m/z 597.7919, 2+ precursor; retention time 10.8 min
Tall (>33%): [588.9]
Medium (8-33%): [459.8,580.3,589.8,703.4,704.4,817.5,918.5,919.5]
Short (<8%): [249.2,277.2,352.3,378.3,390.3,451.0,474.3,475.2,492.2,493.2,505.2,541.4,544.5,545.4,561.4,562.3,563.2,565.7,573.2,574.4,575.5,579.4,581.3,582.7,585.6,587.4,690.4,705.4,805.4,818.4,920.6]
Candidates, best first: {"LYTNPTN(deam)GASR": "99%"}
Molecular formula: C50H79N15O19; Mass error: +1.3 ppm; Share of listed intensity explained: 76%; Backbone bonds with an ion: 6 of 10; Protein match: Hypothetical_protein_-_conserved (LINF_250026200, A0A6L0XFI3); Location: 53-63
Peaks accounted for: 390.3 y4, 505.2 y5, 703.4 y7, 352.3 y7(2+), 817.5 y8, 918.5 y9, 459.8 y9(2+), 541.4 y10(2+), 277.2 b2, 378.3 b3, 492.2 b4, 690.4 b6, 805.4 b7, 474.3 b4-18, 249.2 a2, 561.4 a5, 588.9 precursor-18(2+), 493.2 b4 isotope, 704.4 y7 isotope, 818.4 y8 isotope, 919.5 y9 isotope

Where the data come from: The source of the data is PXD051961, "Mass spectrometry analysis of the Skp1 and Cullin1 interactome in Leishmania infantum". The sample derives from Leishmania infantum. Sample details: material: promastigote cells; genotype: 3xmyc-mCherry::SKP1 tagged; treatment: anti-myc pull-down, bait SKP1; extract: anti-myc immunoprecipitate, on-bead tryptic digest. Protein cleavage by trypsin. Fragmentation was carried out by CID, with LTQ Orbitrap Velos as the instrument. Fragment masses are of low resolution, good to about 0.5 m/z.